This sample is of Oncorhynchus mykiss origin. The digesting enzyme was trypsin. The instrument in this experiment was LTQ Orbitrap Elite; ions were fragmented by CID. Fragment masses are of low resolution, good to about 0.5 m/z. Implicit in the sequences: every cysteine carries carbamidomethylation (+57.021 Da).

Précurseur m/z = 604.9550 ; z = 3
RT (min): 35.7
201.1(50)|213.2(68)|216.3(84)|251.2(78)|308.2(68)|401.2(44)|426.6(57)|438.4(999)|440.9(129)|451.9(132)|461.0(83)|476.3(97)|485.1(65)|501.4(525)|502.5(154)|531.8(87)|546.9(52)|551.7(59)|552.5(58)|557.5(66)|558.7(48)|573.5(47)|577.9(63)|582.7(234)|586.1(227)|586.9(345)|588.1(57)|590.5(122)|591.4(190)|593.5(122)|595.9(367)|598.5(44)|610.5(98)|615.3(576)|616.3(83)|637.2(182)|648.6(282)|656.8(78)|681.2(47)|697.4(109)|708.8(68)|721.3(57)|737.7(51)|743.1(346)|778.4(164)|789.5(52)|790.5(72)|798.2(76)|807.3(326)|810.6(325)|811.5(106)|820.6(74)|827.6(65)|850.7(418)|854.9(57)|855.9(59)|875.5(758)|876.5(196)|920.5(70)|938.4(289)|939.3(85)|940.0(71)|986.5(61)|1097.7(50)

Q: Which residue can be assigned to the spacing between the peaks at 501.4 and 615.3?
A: Peak-to-peak difference 113.9; matches asparagine (N), residue mass 114.0.

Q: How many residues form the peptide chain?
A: 16 residues.

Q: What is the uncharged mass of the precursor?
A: 1811.843 Da. Working: subtract the proton mass 1.00728 from the m/z, then multiply by 3.

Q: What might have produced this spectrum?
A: ISKPDGPDQPYNPNDR
Match probability: 99%

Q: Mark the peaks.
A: 201.1 b2, 251.2 y4^2, 308.2 y5^2, 438.4 y7^2, 461.0 b9-H2O^2, 501.4 y4, 598.5 b6, 615.3 y5, 616.3 y5+i, 637.2 y11^2, 656.8 b12^2, 743.1 y13^2, 778.4 y6, 807.3 y14^2, 810.6 b8, 811.5 b8+i, 850.7 y15^2, 875.5 y7, 876.5 y7+i, 920.5 b9-H2O, 938.4 b9, 939.3 b9+i, 986.5 y8-NH3

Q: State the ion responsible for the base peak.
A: The ion y7^2 gives the peak at m/z 438.4; it corresponds to the last 7 residues (PYNPNDR), charge 2+.

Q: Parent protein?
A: Phosvitin (A0A8K9XZU0), residues 1123 to 1138 (not unique: other genes encoding it, 1).